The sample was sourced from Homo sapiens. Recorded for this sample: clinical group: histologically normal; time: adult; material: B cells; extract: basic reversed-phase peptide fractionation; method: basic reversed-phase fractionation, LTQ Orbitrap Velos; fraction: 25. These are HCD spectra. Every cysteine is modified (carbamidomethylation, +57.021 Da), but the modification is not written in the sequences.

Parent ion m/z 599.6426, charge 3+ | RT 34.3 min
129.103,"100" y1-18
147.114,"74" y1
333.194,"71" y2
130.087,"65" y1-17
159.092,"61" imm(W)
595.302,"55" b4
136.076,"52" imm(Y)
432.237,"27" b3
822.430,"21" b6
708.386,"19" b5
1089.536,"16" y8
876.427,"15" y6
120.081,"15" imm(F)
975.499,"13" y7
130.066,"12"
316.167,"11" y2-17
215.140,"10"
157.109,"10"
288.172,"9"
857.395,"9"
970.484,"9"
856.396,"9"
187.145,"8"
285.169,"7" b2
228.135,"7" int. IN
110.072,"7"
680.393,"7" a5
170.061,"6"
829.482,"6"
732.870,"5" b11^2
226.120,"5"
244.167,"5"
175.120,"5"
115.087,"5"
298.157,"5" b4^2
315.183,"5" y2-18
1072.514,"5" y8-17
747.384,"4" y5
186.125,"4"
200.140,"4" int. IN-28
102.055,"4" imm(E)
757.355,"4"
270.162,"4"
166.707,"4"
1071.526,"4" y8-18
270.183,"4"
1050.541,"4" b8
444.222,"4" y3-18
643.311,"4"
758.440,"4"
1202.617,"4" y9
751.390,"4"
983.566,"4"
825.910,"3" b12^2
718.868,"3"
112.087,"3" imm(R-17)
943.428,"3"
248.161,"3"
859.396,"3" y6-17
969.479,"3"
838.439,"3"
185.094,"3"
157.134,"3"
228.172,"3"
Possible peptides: {"RQFYINVEREEWK": "99%"}
PTMs: none
Theoretical neutral mass: 1795.9006 Da
Mass error: +3.0 ppm
Matched intensity: 80%
Protein's organism: Homo sapiens
Observed mass: 1795.906 Da